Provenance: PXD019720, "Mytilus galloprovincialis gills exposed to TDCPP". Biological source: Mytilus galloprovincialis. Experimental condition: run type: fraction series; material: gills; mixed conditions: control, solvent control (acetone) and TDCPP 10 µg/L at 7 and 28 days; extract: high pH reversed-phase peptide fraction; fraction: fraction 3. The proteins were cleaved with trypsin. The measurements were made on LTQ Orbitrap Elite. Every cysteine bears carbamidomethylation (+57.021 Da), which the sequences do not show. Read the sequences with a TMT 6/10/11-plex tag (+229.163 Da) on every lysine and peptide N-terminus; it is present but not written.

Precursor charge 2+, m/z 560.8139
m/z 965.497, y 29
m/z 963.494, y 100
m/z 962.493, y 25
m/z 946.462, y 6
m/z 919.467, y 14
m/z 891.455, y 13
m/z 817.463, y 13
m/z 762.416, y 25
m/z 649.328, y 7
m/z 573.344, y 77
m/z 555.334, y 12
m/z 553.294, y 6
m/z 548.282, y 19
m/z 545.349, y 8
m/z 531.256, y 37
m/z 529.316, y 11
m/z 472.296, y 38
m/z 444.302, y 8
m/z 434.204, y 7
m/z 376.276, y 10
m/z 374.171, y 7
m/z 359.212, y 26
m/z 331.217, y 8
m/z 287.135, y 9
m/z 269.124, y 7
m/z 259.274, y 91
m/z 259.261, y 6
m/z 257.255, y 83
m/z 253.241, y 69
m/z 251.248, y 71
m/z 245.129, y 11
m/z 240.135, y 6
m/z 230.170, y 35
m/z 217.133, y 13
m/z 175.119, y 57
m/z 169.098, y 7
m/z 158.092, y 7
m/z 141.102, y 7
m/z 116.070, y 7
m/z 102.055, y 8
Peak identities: 175.119 [y1 +R] | 548.282 [y4 +PFE] | 649.328 [y5 +T] | 762.416 [y6 +L] | 359.212 [b1 +E] | 472.296 [b2 +L] | 573.344 [b3 +T] | 817.463 [b5 +PF] | 158.092 [y1-NH3] | 287.135 [y2-NH3] | 434.204 [y3-NH3] | 531.256 [y4-NH3] | 555.334 [b3-H2O] | 331.217 [a1] | 444.302 [a2] | 545.349 [a3] | 374.171 [internal-PFE] | 102.055 [imm E] | 230.170 [whole tag]
Call: ELTPFER
Posterior probability: 98%
Close rivals: none in contention
Modified residues: only the fixed ones
Molecular formula: C48[13C]4H82N11[15N]O15
Error: +0.5 ppm
Matched intensity: 41%
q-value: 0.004
Measured neutral mass: 1119.613 Da